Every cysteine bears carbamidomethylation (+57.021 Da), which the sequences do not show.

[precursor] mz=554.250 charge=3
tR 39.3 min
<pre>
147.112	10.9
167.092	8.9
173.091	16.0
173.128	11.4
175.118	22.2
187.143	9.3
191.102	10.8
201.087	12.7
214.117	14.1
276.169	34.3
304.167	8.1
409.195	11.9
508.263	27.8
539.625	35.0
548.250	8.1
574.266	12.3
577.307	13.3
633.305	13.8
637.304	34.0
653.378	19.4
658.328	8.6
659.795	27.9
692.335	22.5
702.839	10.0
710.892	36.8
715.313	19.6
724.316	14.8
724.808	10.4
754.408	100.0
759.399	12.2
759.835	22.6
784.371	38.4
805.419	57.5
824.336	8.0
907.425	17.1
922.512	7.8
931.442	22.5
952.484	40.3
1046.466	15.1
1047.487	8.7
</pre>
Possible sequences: {"AAAEGNTDFFEVD(-h2o)HR": 0.85}
Modified residues: dehydration on D13 | Monoisotopic mass: 1659.7277 Da | Matched intensity: 35% | Bond coverage: 11 of 14 | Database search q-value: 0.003 | Measured neutral mass: 1659.728 Da | Order taken from the database: G5-N6, D13-H14
Fragment ions: 175.12 [y1]; 214.12 [b3]; 409.20 [y3]; 508.26 [y4]; 548.25 [p-H2O+++]; 574.27 [y9++]; 637.30 [y5]; 659.80 [y11++]; 715.31 [y12-H2O++]; 724.32 [y12++]; 759.84 [y13++]; 784.37 [y6]; 931.44 [y7]; 1046.47 [y8]

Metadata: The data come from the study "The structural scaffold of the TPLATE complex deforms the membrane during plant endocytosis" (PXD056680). Sample origin: Arabidopsis thaliana. The sample was digested using trypsin.